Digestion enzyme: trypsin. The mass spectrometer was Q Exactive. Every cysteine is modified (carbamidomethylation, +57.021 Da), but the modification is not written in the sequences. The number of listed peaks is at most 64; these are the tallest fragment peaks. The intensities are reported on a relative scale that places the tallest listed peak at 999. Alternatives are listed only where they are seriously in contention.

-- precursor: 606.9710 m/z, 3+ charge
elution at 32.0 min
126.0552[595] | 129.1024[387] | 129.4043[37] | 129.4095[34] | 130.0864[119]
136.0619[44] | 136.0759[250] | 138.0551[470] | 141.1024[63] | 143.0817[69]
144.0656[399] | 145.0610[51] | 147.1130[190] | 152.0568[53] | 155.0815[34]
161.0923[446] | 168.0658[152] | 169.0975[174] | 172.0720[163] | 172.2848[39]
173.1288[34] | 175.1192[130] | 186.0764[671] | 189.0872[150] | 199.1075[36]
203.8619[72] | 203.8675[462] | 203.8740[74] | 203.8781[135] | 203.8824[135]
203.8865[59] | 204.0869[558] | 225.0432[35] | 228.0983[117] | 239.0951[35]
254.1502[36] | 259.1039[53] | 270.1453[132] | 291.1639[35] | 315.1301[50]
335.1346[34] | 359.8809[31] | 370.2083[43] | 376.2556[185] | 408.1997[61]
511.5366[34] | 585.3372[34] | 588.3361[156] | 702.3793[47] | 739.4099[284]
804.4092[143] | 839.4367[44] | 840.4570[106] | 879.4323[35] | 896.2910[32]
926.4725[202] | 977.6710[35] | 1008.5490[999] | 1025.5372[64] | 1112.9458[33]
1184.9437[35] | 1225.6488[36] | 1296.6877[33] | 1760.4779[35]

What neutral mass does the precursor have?
1817.891 Da, calculated as (m/z − 1.00728) × 3.

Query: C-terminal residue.
Lysine, symbol K.

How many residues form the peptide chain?
17 residues in total.

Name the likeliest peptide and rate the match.
TSGNYATVVSHNPDTKK - 99%

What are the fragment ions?
129.1024: y1-H2O, 130.0864: y1-NH3, 136.0759: immonium Y, 147.1130: y1, 161.0923: a2, 189.0872: b2, 228.0983: b3-H2O, 259.1039: int. SGN, 335.1346: int. GNY, 376.2556: y3, 588.3361: y5, 702.3793: y6, 839.4367: y7, 926.4725: y8, 1025.5372: y9, 1225.6488: y11, 1296.6877: y12

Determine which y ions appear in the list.
y1, y3, y5, y6, y7, y8, y9, y11 and y12.